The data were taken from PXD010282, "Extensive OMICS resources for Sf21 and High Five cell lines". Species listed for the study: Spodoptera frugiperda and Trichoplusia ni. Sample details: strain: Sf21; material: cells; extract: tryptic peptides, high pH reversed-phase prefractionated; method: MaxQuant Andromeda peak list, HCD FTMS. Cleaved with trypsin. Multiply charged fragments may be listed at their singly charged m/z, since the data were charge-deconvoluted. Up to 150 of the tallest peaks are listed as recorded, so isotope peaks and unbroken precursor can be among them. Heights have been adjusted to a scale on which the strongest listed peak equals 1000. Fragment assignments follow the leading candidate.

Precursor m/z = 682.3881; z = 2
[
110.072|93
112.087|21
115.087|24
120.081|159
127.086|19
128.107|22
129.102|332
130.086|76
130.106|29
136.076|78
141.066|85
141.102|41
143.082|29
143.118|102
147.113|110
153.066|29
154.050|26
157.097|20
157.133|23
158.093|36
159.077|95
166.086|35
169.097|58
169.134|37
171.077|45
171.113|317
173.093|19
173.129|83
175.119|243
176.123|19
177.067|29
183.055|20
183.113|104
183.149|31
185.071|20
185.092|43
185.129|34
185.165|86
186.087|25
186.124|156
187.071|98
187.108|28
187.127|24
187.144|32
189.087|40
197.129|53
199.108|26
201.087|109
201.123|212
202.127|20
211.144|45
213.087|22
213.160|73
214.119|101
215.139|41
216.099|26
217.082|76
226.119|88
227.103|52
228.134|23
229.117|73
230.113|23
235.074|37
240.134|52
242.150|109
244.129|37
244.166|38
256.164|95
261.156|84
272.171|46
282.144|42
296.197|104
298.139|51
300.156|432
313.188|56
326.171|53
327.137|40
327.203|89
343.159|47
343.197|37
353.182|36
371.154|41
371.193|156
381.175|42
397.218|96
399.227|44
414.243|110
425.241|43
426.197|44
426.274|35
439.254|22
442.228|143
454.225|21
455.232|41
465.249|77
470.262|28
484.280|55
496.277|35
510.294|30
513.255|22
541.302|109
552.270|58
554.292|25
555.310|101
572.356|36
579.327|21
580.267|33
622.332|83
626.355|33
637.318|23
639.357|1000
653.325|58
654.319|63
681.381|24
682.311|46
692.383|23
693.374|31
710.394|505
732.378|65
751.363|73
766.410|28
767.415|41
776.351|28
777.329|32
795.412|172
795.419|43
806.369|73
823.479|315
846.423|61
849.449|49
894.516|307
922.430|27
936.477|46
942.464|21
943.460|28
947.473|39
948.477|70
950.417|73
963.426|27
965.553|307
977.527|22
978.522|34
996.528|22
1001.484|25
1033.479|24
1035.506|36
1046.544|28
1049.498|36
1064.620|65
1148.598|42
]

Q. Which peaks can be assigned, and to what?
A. 112.087 = imm R-NH3; 115.087 = internal-AA-CO; 141.102 = internal-AP-CO; 143.082 = internal-AA; 143.118 = a(2); 157.133 = internal-AL-CO; 158.093 = y(1)-NH3; 169.097 = internal-AP; 171.113 = b(2); 173.093 = internal-AE-CO; 175.119 = y(1); 176.123 = y(1) isotope; 185.129 = internal-AL; 201.087 = internal-AE; 201.123 = internal-EV-CO; 202.127 = internal-EV-CO isotope; 226.119 = internal-APG; 229.117 = internal-EV; 240.134 = internal-APA; 242.150 = internal-VAA; 256.164 = internal-AAL; 282.144 = b(3)-H2O; 300.156 = b(3); 327.203 = internal-AALA; 371.193 = internal-AEVA; 397.218 = y(4)-NH3; 399.227 = b(4); 414.243 = y(4); 465.249 = internal-PGAPAA; 470.262 = b(5); 541.302 = b(6); 622.332 = y(7)-NH3; 639.357 = y(7); 693.374 = y(8)-NH3; 710.394 = y(8); 823.479 = y(9); 894.516 = y(10); 965.553 = y(11); 1064.620 = y(12)

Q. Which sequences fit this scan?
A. VAEVAALAPGAPAAR
Probability: 0.99

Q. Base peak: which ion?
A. The ion y(7) gives the peak at m/z 639.357; it corresponds to the last 7 residues (PGAPAAR), charge 1+.

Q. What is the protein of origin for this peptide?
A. SFRICE_001080 (SFRICE_001080, A0A2H1VA44, Spodoptera frugiperda), residues 481 to 495 (other genes whose proteins hold it: 1).

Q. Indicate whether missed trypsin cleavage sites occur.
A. No, none.

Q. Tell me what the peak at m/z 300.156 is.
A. The m/z 300.156 peak is b(3), meaning the first 3 residues (VAE), charge 1+.